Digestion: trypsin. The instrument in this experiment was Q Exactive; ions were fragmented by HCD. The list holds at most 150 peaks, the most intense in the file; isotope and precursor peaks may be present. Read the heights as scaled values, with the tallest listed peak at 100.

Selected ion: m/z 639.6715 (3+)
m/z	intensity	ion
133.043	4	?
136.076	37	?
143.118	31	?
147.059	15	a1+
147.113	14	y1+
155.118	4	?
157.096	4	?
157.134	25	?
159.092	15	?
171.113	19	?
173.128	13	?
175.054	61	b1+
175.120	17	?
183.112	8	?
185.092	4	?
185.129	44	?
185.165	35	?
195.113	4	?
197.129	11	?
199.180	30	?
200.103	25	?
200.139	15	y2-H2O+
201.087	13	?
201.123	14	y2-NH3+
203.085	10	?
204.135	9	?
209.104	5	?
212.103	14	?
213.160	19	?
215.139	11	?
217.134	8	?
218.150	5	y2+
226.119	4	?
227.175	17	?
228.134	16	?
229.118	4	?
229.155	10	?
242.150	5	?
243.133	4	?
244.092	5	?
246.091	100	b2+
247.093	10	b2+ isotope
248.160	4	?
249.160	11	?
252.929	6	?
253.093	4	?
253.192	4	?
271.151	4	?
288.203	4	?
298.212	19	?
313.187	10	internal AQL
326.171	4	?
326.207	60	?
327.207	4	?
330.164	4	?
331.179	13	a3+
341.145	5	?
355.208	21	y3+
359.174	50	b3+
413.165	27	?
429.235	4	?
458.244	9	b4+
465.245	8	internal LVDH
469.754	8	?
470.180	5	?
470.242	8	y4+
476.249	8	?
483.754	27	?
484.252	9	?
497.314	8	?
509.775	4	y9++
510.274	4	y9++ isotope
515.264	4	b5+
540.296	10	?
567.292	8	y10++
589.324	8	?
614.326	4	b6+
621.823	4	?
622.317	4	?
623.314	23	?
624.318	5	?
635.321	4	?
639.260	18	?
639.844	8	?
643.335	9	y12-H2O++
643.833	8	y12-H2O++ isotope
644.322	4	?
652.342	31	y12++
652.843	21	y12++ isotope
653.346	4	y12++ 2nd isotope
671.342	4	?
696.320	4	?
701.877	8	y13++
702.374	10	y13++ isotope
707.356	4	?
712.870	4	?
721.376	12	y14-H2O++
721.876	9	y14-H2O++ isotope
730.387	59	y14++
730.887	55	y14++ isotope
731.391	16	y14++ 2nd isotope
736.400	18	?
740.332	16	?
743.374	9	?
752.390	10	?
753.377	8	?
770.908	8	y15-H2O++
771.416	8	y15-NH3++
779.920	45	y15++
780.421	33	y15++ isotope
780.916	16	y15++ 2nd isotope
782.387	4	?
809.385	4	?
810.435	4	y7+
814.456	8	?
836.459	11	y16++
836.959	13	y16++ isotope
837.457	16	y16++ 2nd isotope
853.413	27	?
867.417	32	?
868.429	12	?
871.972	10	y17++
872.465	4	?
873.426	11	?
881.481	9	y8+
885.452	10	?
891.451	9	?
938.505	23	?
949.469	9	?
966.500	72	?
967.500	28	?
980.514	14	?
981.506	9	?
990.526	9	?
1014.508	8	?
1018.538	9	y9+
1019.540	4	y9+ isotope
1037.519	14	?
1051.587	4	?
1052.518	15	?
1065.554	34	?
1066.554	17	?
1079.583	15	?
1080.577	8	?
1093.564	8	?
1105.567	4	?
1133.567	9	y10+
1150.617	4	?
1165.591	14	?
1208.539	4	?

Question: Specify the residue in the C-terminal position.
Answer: K, lysine.

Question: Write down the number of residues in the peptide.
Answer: Residues: 18.

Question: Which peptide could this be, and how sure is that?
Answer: [Carbamyl]-MALVGVGIDHAQLVDHAK - high

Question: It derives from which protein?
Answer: Uncharacterized protein (NEMVEDRAFT_v1g243534, A7S8C3), residues 232 to 249.